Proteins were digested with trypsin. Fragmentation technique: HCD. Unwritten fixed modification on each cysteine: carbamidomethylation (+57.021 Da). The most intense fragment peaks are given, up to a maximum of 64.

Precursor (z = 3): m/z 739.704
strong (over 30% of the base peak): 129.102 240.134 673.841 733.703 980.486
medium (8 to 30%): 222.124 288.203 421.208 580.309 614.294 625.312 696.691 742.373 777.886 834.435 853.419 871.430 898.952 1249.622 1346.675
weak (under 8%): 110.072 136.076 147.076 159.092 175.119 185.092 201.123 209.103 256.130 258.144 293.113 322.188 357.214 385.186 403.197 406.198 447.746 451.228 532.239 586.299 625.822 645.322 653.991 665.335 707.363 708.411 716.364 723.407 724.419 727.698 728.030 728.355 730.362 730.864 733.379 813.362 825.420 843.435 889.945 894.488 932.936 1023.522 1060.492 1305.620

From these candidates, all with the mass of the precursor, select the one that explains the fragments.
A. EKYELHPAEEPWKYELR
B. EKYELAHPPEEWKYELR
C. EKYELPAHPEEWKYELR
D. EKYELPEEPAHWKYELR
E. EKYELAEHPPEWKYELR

Answer: B

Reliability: 99%
Fragment matches: 175.119 is y1; 288.203 is y2; 580.309 is y4; 708.411 is y5; 894.488 is y6; 447.746 is y6^2+; 1023.522 is y7; 1249.622 is y9; 625.312 is y9^2+; 1346.675 is y10; 673.841 is y10^2+; 742.373 is y11^2+; 777.886 is y12^2+; 834.435 is y13^2+; 898.952 is y14^2+; 980.486 is y15^2+; 653.991 is y15^3+; 696.691 is y16^3+; 258.144 is b2; 421.208 is b3; 871.430 is b7; 665.335 is y10-17^2+; 825.420 is y13-18^2+; 889.945 is y14-18^2+; 240.134 is b2-18; 403.197 is b3-18; 532.239 is b4-18; 645.322 is b5-18; 716.364 is b6-18; 853.419 is b7-18; 1305.620 is b11-18; 843.435 is a7; 733.703 is p-18^3+; 209.103 is AH internal; 293.113 is YE internal; 322.188 is LAH internal; 406.198 is YEL internal; 451.228 is ELAH internal; 110.072 is immonium H; 136.076 is immonium Y; 159.092 is immonium W